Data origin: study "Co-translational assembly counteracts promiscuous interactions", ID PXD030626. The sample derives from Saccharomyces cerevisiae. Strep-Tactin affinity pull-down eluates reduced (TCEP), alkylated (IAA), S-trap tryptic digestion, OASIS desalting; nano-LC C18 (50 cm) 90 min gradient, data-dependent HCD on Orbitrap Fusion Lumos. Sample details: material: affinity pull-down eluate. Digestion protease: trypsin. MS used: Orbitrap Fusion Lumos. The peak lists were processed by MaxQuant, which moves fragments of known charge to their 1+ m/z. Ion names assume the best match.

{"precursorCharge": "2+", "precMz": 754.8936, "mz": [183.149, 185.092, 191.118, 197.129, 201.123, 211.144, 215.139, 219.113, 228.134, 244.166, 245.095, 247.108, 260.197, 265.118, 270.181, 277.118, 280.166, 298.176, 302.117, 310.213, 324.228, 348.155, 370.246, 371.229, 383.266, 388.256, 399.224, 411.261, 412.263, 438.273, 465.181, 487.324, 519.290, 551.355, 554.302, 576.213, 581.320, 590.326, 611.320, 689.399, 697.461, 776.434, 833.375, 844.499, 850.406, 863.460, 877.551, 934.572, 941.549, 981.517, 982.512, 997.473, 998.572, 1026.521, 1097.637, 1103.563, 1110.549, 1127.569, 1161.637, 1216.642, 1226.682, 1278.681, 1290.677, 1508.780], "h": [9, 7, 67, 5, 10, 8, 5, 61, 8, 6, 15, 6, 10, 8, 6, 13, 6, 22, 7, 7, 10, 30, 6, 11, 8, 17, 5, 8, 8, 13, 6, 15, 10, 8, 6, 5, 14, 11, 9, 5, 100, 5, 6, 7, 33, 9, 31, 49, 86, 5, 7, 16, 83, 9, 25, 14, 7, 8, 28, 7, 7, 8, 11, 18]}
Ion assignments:
183.149,int PL-CO
191.118,a2
211.144,int PL
219.113,b2
228.134,int VQ
245.095,int PM[Oxidation]
260.197,y2
277.118,int FE
302.117,int GPM[Oxidation]
310.213,int PLV
348.155,b3
370.246,y3-H2O
371.229,y3-NH3
388.256,y3
438.273,int PLVQ
465.181,int YGPM[Oxidation]
487.324,y4
551.355,int PLVQI
554.302,int PM[Oxidation]PLV
581.320,y10^2
697.461,y6
844.499,y7
877.551,y8-CH4SO
934.572,y9-CH4SO
941.549,y8
998.572,y9
1097.637,y10-CH4SO
1161.637,y10
1226.682,y11-CH4SO
1290.677,y11
1508.780,p
Peptide candidates:
- AFEYGPM[Oxidation]PLVQIK (prob. 0.99)
Molecular formula: C71H109N15O19S
Calculated mass: 1507.7745 Da
Intensity explained: 72%
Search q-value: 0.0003
Protein: ARF guanine-nucleotide exchange factor 2 (GEA2, P39993)